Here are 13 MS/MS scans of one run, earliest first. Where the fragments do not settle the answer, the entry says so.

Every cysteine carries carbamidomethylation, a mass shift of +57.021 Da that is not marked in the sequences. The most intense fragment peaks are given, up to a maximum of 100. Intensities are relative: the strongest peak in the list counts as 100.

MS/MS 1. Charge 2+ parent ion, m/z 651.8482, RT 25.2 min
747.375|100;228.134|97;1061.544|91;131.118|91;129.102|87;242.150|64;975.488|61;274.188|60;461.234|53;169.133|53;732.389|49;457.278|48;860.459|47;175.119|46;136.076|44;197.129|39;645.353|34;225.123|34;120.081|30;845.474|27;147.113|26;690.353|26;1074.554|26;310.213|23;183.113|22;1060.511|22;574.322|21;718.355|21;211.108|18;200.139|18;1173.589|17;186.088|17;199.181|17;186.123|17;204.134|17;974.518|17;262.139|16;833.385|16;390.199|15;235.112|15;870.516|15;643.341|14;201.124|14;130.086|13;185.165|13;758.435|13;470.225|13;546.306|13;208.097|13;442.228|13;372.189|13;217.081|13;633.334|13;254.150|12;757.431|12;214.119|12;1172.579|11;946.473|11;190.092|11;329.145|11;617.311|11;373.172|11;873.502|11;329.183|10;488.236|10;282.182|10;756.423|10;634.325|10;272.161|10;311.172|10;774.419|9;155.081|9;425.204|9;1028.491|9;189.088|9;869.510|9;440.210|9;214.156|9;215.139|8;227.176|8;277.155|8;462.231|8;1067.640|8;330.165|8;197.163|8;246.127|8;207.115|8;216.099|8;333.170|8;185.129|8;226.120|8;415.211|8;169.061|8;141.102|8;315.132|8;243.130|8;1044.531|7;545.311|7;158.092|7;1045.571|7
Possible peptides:
#1 KLNLDTPMDVR via the M+1 peak: fairly confident, 90%
Matched peaks: [(158.09, "y1-NH3"), (175.12, "y1"), (274.19, "y2"), (372.19, "y3-NH3"), (617.31, "y5"), (718.36, "y6"), (833.39, "y7"), (946.47, "y8"), (1060.51, "y9"), (1173.59, "y10")]

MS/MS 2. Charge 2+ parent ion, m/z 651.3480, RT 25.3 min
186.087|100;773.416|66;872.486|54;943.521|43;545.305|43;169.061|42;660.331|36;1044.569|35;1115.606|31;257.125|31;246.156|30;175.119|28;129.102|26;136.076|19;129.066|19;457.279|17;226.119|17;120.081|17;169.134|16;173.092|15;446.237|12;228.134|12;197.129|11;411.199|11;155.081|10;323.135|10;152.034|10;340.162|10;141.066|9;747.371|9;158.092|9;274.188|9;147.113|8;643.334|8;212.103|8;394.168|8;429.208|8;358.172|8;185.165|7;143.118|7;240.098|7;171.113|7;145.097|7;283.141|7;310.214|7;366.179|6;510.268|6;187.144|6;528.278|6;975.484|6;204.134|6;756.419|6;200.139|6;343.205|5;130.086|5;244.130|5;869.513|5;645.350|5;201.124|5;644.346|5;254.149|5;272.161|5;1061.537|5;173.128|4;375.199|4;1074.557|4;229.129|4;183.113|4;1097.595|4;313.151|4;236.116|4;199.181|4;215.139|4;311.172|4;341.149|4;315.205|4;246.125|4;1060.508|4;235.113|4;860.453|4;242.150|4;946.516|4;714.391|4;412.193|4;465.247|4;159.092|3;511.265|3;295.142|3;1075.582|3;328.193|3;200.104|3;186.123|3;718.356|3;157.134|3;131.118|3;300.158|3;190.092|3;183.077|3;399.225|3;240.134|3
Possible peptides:
#1 GQATAVIDVAEAR via the M+1 peak: confident, 99%
Matched peaks: [(143.12, "AV-CO internal"), (145.10, "AT-CO internal"), (155.08, "AT-H2O internal"), (158.09, "a2"), (169.06, "b2-NH3"), (171.11, "AV internal"), (173.09, "AT internal"), (175.12, "y1"), (186.09, "b2"), (200.10, "QA internal"), (226.12, "ATA-H2O internal"), (229.13, "a3"), (240.10, "b3-NH3"), (244.13, "ATA internal"), (246.16, "y2"), (254.15, "TAV-H2O internal"), (257.13, "b3"), (272.16, "TAV internal"), (300.16, "VAE internal"), (340.16, "b4-H2O"), (341.15, "b4-NH3"), (358.17, "b4"), (375.20, "y3"), (399.23, "AVID internal"), (411.20, "b5-H2O"), (429.21, "b5"), (446.24, "y4"), (510.27, "b6-H2O"), (528.28, "b6"), (545.31, "y5"), (660.33, "y6"), (773.42, "y7"), (872.49, "y8"), (943.52, "y9"), (1044.57, "y10"), (1097.60, "y11-H2O"), (1115.61, "y11")]

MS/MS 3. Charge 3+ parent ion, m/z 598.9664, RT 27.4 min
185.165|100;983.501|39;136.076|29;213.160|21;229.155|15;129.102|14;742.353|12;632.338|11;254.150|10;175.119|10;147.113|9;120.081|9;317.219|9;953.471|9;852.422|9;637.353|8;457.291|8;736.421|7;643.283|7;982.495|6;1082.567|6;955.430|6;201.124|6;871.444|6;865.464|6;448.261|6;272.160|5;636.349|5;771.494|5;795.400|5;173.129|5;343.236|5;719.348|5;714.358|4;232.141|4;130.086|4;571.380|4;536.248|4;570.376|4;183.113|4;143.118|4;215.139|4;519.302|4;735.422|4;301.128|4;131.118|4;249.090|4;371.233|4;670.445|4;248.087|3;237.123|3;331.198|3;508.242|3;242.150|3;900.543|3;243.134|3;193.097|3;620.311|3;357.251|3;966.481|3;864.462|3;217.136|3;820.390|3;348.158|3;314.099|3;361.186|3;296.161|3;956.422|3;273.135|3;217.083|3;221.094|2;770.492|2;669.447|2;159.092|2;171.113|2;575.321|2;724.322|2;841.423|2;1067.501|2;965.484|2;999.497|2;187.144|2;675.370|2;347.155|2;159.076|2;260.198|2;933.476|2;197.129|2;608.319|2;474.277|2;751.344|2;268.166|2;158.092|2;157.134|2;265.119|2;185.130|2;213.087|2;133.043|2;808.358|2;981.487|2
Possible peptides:
#1 HYLGDGVVTGYGTIEGR via the M+1 peak: confident, 99%
Matched peaks: [(136.08, "Y immonium"), (158.09, "y1-NH3"), (175.12, "y1"), (232.14, "y2"), (273.14, "a2"), (301.13, "b2"), (361.19, "y3"), (575.32, "y5"), (632.34, "y6"), (643.28, "b6"), (714.36, "a7"), (742.35, "b7"), (795.40, "y7"), (841.42, "b8"), (852.42, "y8"), (953.47, "y9"), (981.49, "b10-H2O"), (982.50, "b10-H2O isotope"), (999.50, "b10")]

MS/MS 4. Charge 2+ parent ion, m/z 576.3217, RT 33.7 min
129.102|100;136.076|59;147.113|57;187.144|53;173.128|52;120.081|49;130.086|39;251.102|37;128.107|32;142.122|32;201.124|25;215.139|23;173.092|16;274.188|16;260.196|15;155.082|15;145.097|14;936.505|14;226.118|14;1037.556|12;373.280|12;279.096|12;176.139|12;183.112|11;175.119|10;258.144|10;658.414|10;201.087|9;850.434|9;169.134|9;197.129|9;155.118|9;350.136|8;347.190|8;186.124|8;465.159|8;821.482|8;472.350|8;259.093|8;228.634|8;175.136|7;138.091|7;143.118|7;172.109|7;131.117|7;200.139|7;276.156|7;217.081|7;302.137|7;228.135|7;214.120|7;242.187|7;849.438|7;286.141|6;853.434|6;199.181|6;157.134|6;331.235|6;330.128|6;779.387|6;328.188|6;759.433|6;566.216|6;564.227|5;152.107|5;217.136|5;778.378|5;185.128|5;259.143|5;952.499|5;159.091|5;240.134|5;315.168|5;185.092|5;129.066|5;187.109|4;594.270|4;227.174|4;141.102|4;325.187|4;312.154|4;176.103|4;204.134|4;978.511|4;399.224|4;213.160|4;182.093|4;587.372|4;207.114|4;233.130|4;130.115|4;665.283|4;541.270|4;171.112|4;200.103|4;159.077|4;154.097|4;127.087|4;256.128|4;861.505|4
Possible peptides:
#1 ITDYADVLLK via the M+1 peak: confident, 99%
Matched peaks: [(129.10, "y1-H2O"), (130.09, "y1-NH3"), (136.08, "Y immonium"), (147.11, "y1"), (187.14, "a2"), (197.13, "b2-H2O"), (215.14, "b2"), (242.19, "y2-H2O"), (260.20, "y2"), (286.14, "ADV internal"), (312.15, "b3-H2O"), (328.19, "DVL internal"), (350.14, "DYA internal"), (373.28, "y3"), (399.22, "ADVL internal"), (465.16, "DYAD internal"), (472.35, "y4"), (587.37, "y5"), (658.41, "y6"), (821.48, "y7"), (936.51, "y8"), (1037.56, "y9")]

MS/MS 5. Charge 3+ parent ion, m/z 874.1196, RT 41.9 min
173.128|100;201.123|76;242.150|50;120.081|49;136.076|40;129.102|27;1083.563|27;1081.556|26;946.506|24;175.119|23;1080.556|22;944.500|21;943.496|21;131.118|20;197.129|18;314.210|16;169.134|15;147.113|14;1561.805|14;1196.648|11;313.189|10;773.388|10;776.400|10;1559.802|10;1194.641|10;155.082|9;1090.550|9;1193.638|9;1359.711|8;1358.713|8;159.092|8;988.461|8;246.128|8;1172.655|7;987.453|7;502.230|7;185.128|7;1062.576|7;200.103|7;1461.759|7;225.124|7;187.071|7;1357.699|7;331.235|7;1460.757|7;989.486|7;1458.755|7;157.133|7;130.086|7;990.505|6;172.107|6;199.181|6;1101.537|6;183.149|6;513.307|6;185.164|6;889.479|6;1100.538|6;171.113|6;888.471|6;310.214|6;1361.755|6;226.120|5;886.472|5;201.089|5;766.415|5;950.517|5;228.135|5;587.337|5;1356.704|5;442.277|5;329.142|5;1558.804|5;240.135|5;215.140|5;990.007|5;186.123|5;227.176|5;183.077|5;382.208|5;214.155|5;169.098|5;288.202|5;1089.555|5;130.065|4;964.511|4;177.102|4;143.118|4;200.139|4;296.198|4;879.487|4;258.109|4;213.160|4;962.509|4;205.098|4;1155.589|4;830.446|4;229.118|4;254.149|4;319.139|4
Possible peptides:
#1 SILQAEGFNVTTYIHGLGENANIR via the M+3 peak: confident, 98%
Matched peaks: [(120.08, "F immonium"), (136.08, "Y immonium"), (173.13, "a2"), (175.12, "y1"), (201.12, "b2"), (228.14, "GLG internal"), (258.11, "AEG internal"), (288.20, "y2"), (296.20, "b3-H2O"), (313.19, "LQA internal"), (314.21, "b3"), (319.14, "GFN internal"), (513.31, "b5"), (587.34, "y5"), (773.39, "y7"), (886.47, "y8"), (943.50, "y9"), (944.50, "y9 isotope"), (1080.56, "y10"), (1081.56, "y10 isotope"), (1193.64, "y11"), (1194.64, "y11 isotope"), (1356.70, "y12"), (1357.70, "y12 isotope"), (1358.71, "y12 2nd isotope"), (1359.71, "y12 3rd isotope"), (1558.80, "y14"), (1559.80, "y14 isotope")]

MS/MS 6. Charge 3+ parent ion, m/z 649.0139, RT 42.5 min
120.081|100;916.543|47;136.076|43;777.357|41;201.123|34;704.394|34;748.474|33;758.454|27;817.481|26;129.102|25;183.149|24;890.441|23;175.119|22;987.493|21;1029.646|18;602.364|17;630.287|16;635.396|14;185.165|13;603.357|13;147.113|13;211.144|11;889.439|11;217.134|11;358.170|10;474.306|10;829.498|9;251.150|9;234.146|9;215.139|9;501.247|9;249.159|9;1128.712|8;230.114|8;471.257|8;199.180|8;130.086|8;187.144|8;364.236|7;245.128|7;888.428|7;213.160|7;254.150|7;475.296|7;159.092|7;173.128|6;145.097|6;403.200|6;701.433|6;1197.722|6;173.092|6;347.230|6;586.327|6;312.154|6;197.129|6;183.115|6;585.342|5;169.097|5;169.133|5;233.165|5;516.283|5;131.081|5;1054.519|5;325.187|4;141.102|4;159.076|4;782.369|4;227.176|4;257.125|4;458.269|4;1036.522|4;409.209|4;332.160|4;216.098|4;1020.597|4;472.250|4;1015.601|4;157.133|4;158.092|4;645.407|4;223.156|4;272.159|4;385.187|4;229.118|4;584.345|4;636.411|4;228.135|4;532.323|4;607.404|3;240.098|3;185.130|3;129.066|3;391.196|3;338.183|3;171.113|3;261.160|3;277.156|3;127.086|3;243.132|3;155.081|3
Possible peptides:
#1 LTQEYFFVSAGVQSIVR via the M+1 peak: confident, 99%
Matched peaks: [(120.08, "F immonium"), (136.08, "Y immonium"), (158.09, "y1-NH3"), (175.12, "y1"), (187.14, "a2"), (197.13, "b2-H2O"), (215.14, "b2"), (216.10, "SAG internal"), (228.14, "AGV internal"), (325.19, "b3-H2O"), (472.25, "b4"), (474.31, "y4"), (584.35, "y5-H2O"), (585.34, "y5-NH3"), (602.36, "y5"), (701.43, "y6"), (758.45, "y7"), (782.37, "b6"), (829.50, "y8"), (1015.60, "y10")]

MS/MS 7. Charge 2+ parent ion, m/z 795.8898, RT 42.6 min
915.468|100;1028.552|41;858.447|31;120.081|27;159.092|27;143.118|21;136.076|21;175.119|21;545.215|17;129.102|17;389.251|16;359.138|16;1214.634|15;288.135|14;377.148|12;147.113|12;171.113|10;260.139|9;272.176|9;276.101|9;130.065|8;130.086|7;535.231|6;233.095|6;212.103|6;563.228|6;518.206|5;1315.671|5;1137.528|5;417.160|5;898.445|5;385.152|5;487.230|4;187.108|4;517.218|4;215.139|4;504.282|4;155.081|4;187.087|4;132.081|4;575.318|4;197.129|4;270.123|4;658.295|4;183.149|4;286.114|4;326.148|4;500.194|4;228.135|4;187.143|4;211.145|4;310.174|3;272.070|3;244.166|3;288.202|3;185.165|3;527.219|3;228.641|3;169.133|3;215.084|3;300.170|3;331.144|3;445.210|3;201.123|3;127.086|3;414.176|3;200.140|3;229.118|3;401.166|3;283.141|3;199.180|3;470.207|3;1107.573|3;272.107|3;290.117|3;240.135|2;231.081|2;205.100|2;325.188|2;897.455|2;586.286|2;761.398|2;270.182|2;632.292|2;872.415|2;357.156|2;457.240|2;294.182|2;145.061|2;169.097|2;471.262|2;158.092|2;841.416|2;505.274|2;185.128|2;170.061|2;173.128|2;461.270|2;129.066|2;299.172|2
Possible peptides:
#1 AGM(ox)TWIGPWADTIR: leaning, 65%
#2 SGMTWIGPWADTIR: doubtful, 25%
The evidence is split between these peptides.
Matched peaks (first sequence): [(127.09, "GP-CO internal"), (129.07, "b2"), (143.12, "IG-CO internal"), (155.08, "GP internal"), (158.09, "y1-NH3"), (159.09, "W immonium"), (171.11, "IG internal"), (175.12, "y1"), (187.14, "TI-CO internal"), (197.13, "TI-H2O internal"), (212.10, "b3-CH4SO"), (215.14, "TI internal"), (260.14, "TW-CO internal"), (270.12, "TW-H2O internal"), (272.18, "WI-CO internal"), (276.10, "b3"), (288.14, "TW internal"), (288.20, "y2"), (300.17, "WI internal"), (359.14, "b4-H2O"), (377.15, "b4"), (389.25, "y3"), (470.21, "PWAD internal"), (504.28, "y4"), (535.23, "a5"), (545.22, "b5-H2O"), (563.23, "b5"), (575.32, "y5"), (658.30, "b6-H2O"), (761.40, "y6"), (841.42, "y7-NH3"), (858.45, "y7"), (897.46, "y8-H2O"), (898.45, "y8-NH3"), (915.47, "y8"), (1028.55, "y9"), (1214.63, "y10"), (1315.67, "y11")]

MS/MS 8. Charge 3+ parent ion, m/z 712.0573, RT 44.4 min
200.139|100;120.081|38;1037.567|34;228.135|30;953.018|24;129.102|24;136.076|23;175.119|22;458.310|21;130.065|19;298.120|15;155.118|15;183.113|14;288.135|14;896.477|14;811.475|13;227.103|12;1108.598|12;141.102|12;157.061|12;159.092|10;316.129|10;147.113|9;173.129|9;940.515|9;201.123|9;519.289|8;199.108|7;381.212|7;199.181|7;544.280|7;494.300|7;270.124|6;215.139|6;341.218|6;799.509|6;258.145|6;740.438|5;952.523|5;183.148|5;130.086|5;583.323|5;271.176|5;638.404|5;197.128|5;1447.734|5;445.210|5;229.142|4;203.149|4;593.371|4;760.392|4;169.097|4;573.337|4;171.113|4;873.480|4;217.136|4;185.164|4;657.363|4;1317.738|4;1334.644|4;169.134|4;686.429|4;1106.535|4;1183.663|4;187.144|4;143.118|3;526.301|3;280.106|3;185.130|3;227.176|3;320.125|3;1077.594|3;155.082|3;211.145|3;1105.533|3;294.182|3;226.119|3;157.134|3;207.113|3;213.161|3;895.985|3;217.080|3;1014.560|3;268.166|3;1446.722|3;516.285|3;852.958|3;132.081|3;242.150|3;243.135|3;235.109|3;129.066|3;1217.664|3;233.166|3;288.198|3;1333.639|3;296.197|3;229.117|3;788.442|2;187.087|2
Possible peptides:
#1 NILSEN(deam)NIRYDIIDAVLR via the M+2 peak: tentative, 55%
#2 NILSENN(deam)IRYDIIDAVLR via the M+2 peak: doubtful, 30%
Matched peaks (first sequence): [(136.08, "Y immonium"), (175.12, "y1"), (200.14, "a2"), (228.14, "b2"), (271.18, "y2-NH3"), (288.20, "y2"), (341.22, "b3"), (458.31, "y4"), (573.34, "y5"), (686.43, "y6"), (788.44, "y13 2+"), (799.51, "y7"), (852.96, "y14 2+"), (896.48, "y15 2+"), (953.02, "y16 2+"), (1077.59, "y9"), (1333.64, "b11"), (1334.64, "b11 isotope"), (1446.72, "b12"), (1447.73, "b12 isotope")]

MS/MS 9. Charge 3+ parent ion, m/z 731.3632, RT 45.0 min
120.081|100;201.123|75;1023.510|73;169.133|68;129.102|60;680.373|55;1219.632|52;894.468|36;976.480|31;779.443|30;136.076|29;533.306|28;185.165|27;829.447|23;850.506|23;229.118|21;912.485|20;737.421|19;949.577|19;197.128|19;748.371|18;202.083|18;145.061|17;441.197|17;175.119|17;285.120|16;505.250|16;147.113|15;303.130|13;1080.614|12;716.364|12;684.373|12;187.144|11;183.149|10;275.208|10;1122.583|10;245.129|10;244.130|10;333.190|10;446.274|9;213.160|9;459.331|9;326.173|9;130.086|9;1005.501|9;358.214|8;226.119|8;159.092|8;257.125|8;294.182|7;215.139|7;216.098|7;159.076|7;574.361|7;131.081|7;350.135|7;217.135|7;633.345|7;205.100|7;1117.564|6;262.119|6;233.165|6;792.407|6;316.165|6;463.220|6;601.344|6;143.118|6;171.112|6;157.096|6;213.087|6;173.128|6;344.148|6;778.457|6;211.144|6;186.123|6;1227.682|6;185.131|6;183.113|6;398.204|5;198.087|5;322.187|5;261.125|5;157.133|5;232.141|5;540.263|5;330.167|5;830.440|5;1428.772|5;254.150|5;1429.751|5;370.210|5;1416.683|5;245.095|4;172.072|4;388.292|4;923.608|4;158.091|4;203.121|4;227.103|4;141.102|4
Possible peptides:
#1 SGGTLDTMSNFMVIYDALKK via the M+1 peak: fairly confident, 95%
Matched peaks: [(120.08, "F immonium"), (129.10, "y1-H2O"), (130.09, "y1-NH3"), (136.08, "Y immonium"), (145.06, "b2"), (147.11, "y1"), (198.09, "GGT-H2O internal"), (202.08, "b3"), (216.10, "GGT internal"), (275.21, "y2"), (285.12, "b4-H2O"), (303.13, "b4"), (330.17, "TLD internal"), (350.14, "YDA internal"), (388.29, "y3"), (398.20, "b5-H2O"), (459.33, "y4"), (463.22, "IYDA internal"), (574.36, "y5"), (737.42, "y6"), (850.51, "y7"), (949.58, "y8"), (1080.61, "y9"), (1227.68, "y10"), (1428.77, "y12")]

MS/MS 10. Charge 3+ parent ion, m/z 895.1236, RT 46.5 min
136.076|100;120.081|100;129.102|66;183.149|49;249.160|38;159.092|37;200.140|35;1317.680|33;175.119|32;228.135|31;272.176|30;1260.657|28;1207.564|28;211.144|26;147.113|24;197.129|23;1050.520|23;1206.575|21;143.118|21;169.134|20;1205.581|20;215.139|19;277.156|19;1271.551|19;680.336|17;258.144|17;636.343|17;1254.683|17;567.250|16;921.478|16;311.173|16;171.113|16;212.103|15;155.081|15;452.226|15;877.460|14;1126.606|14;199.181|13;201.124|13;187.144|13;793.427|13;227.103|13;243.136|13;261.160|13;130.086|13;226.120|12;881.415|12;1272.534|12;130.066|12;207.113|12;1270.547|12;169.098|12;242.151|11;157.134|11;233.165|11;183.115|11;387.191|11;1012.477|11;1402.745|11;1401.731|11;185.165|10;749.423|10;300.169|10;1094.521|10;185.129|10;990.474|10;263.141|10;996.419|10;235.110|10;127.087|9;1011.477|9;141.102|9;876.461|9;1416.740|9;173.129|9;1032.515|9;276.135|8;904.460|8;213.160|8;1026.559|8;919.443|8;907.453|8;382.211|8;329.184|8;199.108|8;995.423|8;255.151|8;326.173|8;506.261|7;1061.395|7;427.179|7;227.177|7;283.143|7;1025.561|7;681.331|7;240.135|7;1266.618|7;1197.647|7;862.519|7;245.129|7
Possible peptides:
#1 YIYDKCPALAAVGPIEQLLDYNR via the M+1 peak: confident, 99%
Matched peaks: [(136.08, "Y immonium"), (175.12, "y1"), (228.14, "AVG internal"), (242.15, "AAV internal"), (249.16, "a2"), (277.16, "b2"), (452.23, "y3"), (567.25, "y4"), (680.34, "y5"), (793.43, "y6"), (904.46, "y7-NH3"), (921.48, "y7"), (1032.52, "y8-H2O"), (1050.52, "y8"), (1260.66, "y10"), (1266.62, "b11"), (1317.68, "y11"), (1416.74, "y12")]

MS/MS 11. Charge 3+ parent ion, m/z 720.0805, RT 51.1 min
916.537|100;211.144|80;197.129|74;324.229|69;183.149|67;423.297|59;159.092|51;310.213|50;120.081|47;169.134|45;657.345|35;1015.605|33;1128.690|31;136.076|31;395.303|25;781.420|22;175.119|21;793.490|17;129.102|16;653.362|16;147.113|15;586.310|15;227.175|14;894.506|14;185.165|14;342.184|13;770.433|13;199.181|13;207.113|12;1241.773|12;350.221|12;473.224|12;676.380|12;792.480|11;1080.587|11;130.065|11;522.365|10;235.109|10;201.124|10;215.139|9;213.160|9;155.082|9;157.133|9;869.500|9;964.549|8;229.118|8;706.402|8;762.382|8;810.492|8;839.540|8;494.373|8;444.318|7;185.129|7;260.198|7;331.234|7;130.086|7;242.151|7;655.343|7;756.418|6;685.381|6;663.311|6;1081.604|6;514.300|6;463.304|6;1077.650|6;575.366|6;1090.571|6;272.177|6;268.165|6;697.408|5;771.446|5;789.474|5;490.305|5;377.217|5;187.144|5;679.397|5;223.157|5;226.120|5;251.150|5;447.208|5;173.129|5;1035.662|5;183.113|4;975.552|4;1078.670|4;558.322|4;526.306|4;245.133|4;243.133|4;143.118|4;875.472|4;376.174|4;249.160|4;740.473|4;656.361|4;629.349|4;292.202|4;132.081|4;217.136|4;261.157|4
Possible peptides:
#1 IVHIFSLPGLWLQYLTTR via the M+1 peak: confident, 99%
Matched peaks: [(120.08, "F immonium"), (136.08, "Y immonium"), (159.09, "W immonium"), (175.12, "y1"), (185.17, "a2"), (213.16, "b2"), (268.17, "LPG internal"), (350.22, "b3"), (377.22, "y3"), (463.30, "b4"), (490.31, "y4"), (653.36, "y5"), (679.40, "b6-H2O"), (697.41, "b6"), (781.42, "y6"), (792.48, "b7-H2O"), (793.49, "b7-H2O isotope"), (810.49, "b7"), (894.51, "y7"), (964.55, "b9"), (1077.65, "b10"), (1080.59, "y8")]

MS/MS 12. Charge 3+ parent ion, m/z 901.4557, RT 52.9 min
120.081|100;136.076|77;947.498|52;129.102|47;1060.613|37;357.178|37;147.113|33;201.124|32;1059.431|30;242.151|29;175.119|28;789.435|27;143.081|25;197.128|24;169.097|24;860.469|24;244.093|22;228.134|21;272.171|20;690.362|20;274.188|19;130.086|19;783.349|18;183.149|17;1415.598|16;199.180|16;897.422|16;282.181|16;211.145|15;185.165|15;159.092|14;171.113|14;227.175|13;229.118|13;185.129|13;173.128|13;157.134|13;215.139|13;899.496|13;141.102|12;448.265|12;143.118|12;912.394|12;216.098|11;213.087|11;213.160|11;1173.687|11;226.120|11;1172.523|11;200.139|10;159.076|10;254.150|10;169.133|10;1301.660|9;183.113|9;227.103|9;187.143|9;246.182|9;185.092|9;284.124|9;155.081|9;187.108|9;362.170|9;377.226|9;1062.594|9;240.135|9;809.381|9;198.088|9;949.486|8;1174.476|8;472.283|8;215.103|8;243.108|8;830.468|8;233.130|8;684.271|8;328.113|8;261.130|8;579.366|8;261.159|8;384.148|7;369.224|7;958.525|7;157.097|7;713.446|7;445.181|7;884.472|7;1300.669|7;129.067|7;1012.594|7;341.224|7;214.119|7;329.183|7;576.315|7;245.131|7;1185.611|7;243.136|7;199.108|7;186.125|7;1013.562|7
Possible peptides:
#1 AAVDPDDVEM(ox)LQDLILSAVNQAMVK via the M+1 peak: confident, 99%
Matched peaks: [(129.10, "y1-H2O"), (130.09, "y1-NH3"), (143.08, "b2"), (147.11, "y1"), (242.15, "b3"), (246.18, "y2"), (328.11, "DPD internal"), (329.18, "a4"), (357.18, "b4"), (377.23, "y3"), (448.27, "y4"), (576.32, "y5"), (690.36, "y6"), (783.35, "b8"), (789.44, "y7"), (860.47, "y8"), (912.39, "b9"), (947.50, "y9"), (1059.43, "b10"), (1172.52, "b11"), (1173.69, "y11"), (1415.60, "b13")]

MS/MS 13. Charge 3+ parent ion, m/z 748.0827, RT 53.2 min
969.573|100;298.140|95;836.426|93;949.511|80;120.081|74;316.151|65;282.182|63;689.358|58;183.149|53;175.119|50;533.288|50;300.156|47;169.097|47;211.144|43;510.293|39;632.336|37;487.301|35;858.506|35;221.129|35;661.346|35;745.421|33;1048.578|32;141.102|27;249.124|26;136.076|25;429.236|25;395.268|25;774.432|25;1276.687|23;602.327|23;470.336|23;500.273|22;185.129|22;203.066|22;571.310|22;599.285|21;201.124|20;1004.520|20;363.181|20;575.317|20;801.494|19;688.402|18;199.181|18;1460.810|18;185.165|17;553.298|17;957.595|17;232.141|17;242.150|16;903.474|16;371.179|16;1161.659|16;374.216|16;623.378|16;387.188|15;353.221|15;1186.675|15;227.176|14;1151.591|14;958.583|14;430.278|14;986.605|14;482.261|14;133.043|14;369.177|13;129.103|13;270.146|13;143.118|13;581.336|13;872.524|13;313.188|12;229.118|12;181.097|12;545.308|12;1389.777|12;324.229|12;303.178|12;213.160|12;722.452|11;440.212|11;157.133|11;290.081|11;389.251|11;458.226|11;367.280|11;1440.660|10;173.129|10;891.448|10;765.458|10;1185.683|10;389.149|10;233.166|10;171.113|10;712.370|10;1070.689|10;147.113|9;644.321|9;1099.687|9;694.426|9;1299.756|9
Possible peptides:
#1 DSILAAPLCLDLVLLSDLAAR via the M+3 peak: fairly confident, 90%
Matched peaks: [(133.04, "C(cam) immonium"), (175.12, "y1"), (203.07, "b2"), (282.18, "APL internal"), (298.14, "b3-H2O"), (300.16, "DLA internal"), (316.15, "b3"), (353.22, "LAAP internal"), (387.19, "SDLA internal"), (389.15, "CLD internal"), (429.24, "b4"), (430.28, "y4"), (482.26, "b5-H2O"), (500.27, "b5"), (545.31, "y5"), (553.30, "b6-H2O"), (571.31, "b6"), (599.29, "PLCLD internal"), (632.34, "y6"), (712.37, "PLCLDL internal"), (745.42, "y7"), (858.51, "y8"), (1185.68, "y11")]

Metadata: enzyme=trypsin. For these measurements the instrument was Q Exactive HF and fragmentation was done by HCD.